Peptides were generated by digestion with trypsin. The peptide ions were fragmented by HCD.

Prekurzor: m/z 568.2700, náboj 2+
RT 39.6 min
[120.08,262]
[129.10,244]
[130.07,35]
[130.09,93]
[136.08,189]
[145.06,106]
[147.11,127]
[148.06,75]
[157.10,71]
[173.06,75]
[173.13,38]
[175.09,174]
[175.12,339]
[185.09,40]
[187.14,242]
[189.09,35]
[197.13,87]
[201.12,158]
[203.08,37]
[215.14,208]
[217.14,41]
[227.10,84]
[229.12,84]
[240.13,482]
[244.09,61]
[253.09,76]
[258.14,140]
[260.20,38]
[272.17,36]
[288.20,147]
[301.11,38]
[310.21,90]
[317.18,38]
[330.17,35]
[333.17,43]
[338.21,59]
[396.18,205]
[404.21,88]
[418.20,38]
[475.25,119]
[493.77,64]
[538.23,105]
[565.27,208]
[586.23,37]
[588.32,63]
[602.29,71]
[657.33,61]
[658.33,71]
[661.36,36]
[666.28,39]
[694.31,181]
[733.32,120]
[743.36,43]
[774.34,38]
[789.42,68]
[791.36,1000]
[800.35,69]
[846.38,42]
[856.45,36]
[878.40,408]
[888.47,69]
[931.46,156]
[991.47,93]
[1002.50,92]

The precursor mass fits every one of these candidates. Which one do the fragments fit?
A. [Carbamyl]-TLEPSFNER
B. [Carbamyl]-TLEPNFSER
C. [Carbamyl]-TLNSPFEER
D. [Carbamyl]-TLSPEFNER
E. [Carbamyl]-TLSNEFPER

D. Tally of matched b and y ions: 7 for A, 5 for B, 5 for C, 10 for D and 7 for E.

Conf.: 0.99
Annotated peaks:
  120.08 immonium F
  145.06 b1
  157.10 internal SP-28
  173.13 internal LS-28
  175.12 y1
  185.09 internal SP
  201.12 internal LS
  227.10 internal PE
  240.13 b2-18
  244.09 internal NE
  258.14 b2
  317.18 a3
  396.18 y6^2
  418.20 y3
  565.27 y4
  694.31 y5
  774.34 y6-17
  791.36 y6
  878.40 y7
  991.47 y8